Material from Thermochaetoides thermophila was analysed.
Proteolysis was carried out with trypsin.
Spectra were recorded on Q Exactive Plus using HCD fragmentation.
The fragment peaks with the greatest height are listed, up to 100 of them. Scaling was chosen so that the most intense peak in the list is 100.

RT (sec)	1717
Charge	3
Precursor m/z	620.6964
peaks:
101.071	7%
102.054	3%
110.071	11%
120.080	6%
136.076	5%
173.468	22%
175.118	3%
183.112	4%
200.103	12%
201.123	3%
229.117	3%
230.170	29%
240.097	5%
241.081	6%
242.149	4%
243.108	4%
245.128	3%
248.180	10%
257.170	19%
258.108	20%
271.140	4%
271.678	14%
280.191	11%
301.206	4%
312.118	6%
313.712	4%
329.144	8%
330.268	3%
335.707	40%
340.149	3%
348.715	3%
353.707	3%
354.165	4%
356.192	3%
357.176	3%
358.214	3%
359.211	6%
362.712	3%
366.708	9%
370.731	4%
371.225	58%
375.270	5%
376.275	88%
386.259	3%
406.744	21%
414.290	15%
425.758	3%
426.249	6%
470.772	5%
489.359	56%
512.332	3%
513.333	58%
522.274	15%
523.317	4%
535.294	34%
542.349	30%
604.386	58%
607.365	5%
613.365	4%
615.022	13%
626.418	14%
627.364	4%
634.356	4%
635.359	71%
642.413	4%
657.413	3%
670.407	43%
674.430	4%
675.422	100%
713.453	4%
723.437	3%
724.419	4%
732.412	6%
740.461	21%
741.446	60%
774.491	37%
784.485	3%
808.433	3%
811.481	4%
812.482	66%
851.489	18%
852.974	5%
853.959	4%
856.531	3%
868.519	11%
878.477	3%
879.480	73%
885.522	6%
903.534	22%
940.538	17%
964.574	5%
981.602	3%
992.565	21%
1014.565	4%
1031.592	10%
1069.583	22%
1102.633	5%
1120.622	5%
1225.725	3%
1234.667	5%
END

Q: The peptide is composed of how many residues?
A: Peptide length = 11 residues.

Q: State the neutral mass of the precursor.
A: Applying (m/z − 1.00728) × 3 yields 1859.067 Da.

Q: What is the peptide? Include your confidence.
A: (tmt)-EYLPFIQNLHK(tmt)
Chance of being right: 99%

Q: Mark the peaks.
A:
101.071 Imm-Q
102.054 Imm-E
110.071 Imm-H
120.080 Imm-F
136.076 Imm-Y
230.170 tag ion
257.170 y2^2
313.712 y3^2
356.192 internal IQN
358.214 internal LPF
359.211 b1
370.731 y4^2
376.275 y1
426.249 y5-17^2
513.333 y2
522.274 b2
607.365 a3
613.365 y8^2
615.022 precursor-17^3
626.418 y3
635.359 b3
723.437 y4-17
732.412 b4
740.461 y4
851.489 y5-17
868.519 y5
879.480 b5
964.574 y6-17
981.602 y6
992.565 b6
1120.622 b7
1225.725 y8
1234.667 b8